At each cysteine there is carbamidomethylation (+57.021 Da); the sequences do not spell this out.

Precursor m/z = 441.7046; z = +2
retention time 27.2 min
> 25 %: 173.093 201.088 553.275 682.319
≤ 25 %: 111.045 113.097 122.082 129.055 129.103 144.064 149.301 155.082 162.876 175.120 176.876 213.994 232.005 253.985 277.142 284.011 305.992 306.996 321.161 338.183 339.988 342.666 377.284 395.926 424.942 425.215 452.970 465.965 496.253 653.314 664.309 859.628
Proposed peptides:
1) AEEGASYR, probability 99%
PTMs: none
Elemental formula: C36H55N11O15
Theoretical neutral mass: 881.3879 Da
Precursor mass error: +7.6 ppm
Matched intensity: 74%
From protein: DNA polymerase epsilon catalytic subunit A (POLE, Q07864)
Protein's organism: Homo sapiens
Neutral mass: 881.395 Da
Order not fixed by the main ion series: A1-E2
Peak assignments: 173.093 = a2+, 175.120 = y1+, 201.088 = b2+, 277.142 = y5++, 338.183 = y2+, 425.215 = y3+, 496.253 = y4+, 553.275 = y5+, 664.309 = y6-H2O+, 682.319 = y6+

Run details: Biological source: Homo sapiens. The peptides result from digestion with trypsin. Fragmentation by HCD.